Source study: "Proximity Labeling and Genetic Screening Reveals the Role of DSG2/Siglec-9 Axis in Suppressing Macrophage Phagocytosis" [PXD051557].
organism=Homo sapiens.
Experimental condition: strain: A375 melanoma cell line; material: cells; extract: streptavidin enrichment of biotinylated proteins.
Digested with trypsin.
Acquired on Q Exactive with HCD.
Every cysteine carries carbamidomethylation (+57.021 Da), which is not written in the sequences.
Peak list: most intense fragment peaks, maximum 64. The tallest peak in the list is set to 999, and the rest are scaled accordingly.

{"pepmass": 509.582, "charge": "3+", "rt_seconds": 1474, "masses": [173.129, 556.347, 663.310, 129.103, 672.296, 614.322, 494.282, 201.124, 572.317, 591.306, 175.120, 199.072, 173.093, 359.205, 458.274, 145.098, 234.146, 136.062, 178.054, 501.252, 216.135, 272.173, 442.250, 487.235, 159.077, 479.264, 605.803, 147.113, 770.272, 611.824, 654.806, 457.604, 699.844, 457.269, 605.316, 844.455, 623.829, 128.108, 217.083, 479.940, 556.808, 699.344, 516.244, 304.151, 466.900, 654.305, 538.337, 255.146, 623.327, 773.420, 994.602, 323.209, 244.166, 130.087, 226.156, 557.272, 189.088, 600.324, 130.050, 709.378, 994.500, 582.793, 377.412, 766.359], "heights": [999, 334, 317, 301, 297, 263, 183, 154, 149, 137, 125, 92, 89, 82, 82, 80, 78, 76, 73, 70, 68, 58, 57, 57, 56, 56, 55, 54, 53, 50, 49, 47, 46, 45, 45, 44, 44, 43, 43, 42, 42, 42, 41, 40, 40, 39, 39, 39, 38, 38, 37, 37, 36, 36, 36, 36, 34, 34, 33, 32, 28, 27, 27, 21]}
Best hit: (ac)-SSESKEQHNVSPR [0.99]
Modifications: acetylation on the N-terminus; Theoretical neutral mass: 1525.7121 Da; Share of listed intensity explained: 17%; Bond coverage: 9 of 12; Protein's organism: Homo sapiens; Precursor neutral mass: 1525.724 Da; Residues whose order the peaks leave open: S4-Q7
Fragment assignments: y1+ +R 175.120, y2+ +P 272.173, y3+ +S 359.205, y4+ +V 458.274, y5+ +N 572.317, y6+ +H 709.378, y10++ 591.306, y12++ +SE 699.344, b1+ +(ac)-S 130.050, b2+ +S 217.083, y2-NH3+ 255.146, y10-NH3++ 582.793, b2-H2O+ 199.072, a2+ 189.088, y12++ 13C 699.844